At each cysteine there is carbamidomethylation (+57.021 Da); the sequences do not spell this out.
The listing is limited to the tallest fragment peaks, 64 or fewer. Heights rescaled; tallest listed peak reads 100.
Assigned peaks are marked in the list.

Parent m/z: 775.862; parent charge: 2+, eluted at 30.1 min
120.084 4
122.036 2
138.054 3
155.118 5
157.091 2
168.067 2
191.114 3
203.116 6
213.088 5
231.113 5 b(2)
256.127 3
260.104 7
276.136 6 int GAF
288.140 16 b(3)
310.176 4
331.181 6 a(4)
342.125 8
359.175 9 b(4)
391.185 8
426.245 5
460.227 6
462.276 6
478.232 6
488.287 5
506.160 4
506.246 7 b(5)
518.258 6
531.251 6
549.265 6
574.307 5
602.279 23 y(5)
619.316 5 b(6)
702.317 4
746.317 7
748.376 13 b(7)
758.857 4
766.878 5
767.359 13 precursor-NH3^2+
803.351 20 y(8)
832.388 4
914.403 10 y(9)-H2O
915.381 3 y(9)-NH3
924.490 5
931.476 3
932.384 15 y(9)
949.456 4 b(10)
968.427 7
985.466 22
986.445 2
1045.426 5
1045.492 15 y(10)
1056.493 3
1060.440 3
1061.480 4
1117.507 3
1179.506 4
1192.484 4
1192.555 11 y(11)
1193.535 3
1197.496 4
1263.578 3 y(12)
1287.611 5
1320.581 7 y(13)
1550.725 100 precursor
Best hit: VMGAFLEGGSPDENK
Conf.: 0.99
Modified residues: none | Elemental formula: C66H103N17O24S | Matched intensity: 57% | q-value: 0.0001 | Neutral mass: 1549.709 Da

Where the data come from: Sample details: organism: Physcomitrella patens. Peptides were produced with trypsin as the protease. Data were collected on TripleTOF 5600.